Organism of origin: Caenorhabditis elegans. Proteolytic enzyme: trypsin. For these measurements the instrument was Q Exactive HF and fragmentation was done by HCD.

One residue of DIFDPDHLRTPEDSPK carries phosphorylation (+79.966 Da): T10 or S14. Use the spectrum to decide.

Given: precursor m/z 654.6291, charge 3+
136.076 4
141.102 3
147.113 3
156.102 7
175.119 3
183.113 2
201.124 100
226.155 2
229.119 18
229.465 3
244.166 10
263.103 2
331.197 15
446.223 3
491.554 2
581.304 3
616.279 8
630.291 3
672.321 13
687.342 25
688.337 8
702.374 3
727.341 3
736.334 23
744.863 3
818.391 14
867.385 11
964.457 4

What is seen for y3 at 331.197, y4 at 446.223 and y6 at 672.321 fits T10 and does not fit S14. The modification sits at T10, so the peptide is DIFDPDHLRT(+79.97)PEDSPK.

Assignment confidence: 99%
Marked peaks: y1 at 147.113, a2 at 201.124, y2-H2O at 226.155, b2 at 229.119, y2 at 244.166, internal FD at 263.103, y3 at 331.197, y4 at 446.223, y10-H3PO4^2 at 581.304, y10^2 at 630.291, y6 at 672.321, y12-H3PO4^2 at 687.342, y12^2 at 736.334, y13-H3PO4^2 at 744.863, y14-H3PO4^2 at 818.391, y14^2 at 867.385